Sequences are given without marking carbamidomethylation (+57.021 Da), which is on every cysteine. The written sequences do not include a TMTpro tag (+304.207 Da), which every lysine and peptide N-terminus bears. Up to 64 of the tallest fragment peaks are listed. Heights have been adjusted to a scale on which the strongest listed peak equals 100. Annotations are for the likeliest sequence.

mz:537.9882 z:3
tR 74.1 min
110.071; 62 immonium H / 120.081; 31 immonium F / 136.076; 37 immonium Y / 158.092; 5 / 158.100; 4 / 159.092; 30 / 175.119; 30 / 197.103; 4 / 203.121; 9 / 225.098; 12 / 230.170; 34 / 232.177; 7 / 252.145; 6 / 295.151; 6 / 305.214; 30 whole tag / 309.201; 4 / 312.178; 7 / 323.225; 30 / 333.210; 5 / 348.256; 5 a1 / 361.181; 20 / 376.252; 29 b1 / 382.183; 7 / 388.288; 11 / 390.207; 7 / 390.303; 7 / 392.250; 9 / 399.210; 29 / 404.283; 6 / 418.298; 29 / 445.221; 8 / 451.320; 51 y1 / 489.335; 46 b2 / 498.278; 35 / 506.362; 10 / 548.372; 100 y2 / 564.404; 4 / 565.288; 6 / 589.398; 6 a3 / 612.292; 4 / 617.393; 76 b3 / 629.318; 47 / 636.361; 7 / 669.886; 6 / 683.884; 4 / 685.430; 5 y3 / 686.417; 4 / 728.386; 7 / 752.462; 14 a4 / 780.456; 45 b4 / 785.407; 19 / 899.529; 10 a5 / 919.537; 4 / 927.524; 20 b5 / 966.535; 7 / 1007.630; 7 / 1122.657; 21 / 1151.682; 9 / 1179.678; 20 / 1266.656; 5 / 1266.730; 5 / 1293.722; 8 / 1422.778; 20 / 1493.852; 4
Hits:
1. ALQYFHPK (prob. 0.99)
PTMs: only the fixed ones
Mass error: -0.1 ppm
Share of listed intensity explained: 49%

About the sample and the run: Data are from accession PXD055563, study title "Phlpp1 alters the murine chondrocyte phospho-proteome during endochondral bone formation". organism=Mus musculus. The sample: material: chondrocytes; extract: total protein (unenriched); fraction: 07. The peptides come from proteins digested with trypsin. Instrument for these spectra: Orbitrap Fusion Lumos.